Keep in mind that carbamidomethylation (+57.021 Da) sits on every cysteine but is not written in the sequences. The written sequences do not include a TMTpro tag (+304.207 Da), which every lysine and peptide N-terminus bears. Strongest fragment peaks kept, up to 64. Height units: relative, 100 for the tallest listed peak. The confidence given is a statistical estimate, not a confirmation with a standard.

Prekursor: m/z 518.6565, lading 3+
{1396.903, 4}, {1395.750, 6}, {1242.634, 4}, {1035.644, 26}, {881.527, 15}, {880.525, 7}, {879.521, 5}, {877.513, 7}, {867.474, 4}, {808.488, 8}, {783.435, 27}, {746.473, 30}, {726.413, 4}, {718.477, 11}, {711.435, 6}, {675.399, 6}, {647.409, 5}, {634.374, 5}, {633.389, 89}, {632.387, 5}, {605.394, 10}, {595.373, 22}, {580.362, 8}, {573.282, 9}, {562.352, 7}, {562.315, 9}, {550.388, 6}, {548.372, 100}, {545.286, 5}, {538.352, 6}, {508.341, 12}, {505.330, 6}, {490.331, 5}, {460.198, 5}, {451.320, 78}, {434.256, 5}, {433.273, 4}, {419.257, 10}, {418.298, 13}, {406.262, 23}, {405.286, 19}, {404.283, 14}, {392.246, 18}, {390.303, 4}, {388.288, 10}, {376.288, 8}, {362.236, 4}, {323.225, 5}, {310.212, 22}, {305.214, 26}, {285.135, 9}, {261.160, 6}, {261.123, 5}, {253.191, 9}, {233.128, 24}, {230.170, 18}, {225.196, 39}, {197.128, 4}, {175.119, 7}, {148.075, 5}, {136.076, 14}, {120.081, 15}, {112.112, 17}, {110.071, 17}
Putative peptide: TINIPYPK
Confidence in the match: 0.99
PTMs: only the fixed ones; Elemental formula: C61[13C]14H122N12[15N]4O18; Calculated monoisotopic mass: 1552.9474 Da; Mass error: +0.2 ppm; Explained intensity: 42%; Cleavages seen: 6 of 7; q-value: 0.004; Source protein: Prolyl endopeptidase FAP (Fap, P97321)
Assignments:
136.076,imm(Y)
305.214,whole tag
406.262,b1
451.320,y1
548.372,y2
605.394,a3
633.389,b3
711.435,y3
718.477,a4
746.473,b4
808.488,y4

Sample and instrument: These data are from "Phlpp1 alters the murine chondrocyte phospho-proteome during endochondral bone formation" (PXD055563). Taxon: Mus musculus. Conditions of this sample: material: chondrocytes; extract: total protein (unenriched); fraction: 05. Cleaved with trypsin. Data acquired on Orbitrap Fusion Lumos.